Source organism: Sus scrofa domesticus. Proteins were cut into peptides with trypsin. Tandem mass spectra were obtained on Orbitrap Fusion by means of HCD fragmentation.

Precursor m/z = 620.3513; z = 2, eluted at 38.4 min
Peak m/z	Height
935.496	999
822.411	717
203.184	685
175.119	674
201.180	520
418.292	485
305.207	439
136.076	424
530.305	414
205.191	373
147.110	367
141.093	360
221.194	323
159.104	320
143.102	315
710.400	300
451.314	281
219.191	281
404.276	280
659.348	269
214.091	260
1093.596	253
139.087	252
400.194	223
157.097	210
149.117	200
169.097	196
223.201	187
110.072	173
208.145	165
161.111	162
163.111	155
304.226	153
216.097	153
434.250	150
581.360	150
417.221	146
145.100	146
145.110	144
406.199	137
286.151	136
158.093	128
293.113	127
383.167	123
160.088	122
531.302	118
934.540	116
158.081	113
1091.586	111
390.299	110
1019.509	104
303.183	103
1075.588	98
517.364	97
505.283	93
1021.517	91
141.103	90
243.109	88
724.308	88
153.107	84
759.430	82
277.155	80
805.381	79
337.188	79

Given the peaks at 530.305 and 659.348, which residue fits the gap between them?
It works out to 129.043, which fits glutamate (E) (residue mass 129.043).

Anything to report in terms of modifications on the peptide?
Yes, as follows: an iTRAQ 8-plex tag on the N-terminus.

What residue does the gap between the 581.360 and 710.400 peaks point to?
A difference of 129.040 is observed; it matches glutamate (E), residue mass 129.043.

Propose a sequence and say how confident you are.
1. (itraq8)-IYEINQR: near certain

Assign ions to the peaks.
y6 = 822.411; y1 = 175.119; b1 = 418.292; imm Y = 136.076; y4 = 530.305; b3 = 710.400; y5 = 659.348; y3-NH3 = 400.194; b2 = 581.360; y3 = 417.221; YEI internal = 406.199; y2-NH3 = 286.151; y1-NH3 = 158.093; a1 = 390.299; y6-NH3 = 805.381

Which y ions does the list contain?
y1, y3, y4, y5 and y6.

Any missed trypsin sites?
It has none.

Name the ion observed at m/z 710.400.
m/z 710.400 corresponds to b3, i.e. the first 3 residues (IYE), charge 1+.